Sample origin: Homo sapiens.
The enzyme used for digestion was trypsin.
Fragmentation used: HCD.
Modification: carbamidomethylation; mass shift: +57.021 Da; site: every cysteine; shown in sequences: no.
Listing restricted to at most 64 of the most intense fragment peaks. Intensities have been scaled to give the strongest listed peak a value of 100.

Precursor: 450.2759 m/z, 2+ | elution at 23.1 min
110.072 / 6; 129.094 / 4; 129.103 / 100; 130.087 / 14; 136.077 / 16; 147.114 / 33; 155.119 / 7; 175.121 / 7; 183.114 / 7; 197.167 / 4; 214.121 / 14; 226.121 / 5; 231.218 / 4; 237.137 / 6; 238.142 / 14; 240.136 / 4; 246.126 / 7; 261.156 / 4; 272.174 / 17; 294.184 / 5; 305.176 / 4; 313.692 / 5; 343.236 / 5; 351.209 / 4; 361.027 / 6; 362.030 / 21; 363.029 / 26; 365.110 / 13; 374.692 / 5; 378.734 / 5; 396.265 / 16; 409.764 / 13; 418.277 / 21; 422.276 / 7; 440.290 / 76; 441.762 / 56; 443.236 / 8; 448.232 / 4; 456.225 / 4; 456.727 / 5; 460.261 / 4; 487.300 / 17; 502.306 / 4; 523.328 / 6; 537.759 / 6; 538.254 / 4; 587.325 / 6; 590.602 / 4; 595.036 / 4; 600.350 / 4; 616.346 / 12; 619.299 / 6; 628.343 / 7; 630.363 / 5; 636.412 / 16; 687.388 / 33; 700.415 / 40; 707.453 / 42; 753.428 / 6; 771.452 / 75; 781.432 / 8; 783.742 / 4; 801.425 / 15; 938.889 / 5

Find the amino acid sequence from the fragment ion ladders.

Since the precursor at m/z 450.2759 has charge 2+, its neutral mass is 898.537 Da.

Starting from water plus a proton (19.018), the y series reads from the C-terminus:
y1 147.114: +128.096 = K
y3 343.236: +196.122 = a gap, perhaps P + V
y4 440.290: +97.054 = P
y5 587.325: +147.035 = M(+15.99)
y6 700.415: +113.090 = L/I
y7 771.452: +71.037 = A
Gap between the last y ion and the whole peptide (MH+): 128.09 = K

Stepping through the b ions from the N-terminus, beginning from a proton (1.007):
b? 460.261: +459.254 = residues not identified by this step
b? 753.428: +293.167 = a gap, perhaps H + R
MH+ - H2O - last b ion: 128.11 = K

Partial sequence: KALM(ox)P<gap 196.122>K. Each L may be isoleucine.

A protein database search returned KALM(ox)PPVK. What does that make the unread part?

Gap 196.122 -> PV (196.121)
Calculated mass 898.531 Da; observed 898.537 Da.

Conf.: 0.99
Fragment matches:
- y1-H2O, 129.103
- y4, 440.290
- y7, 771.452
- precursor-NH3++, 441.762
- y7-CH4SO, 707.453
- y6, 700.415
- y1, 147.114
- precursor-CH4SO++, 418.277
- b4-CH4SO, 396.265
- y6-CH4SO, 636.412
- y1-NH3, 130.087
- b4-NH3, 443.236
- y4-H2O, 422.276
- b2-NH3, 183.114
- b7, 753.428
- y5, 587.325
- y5-CH4SO, 523.328
- y3, 343.236
- internal PPV, 294.184
- b4, 460.261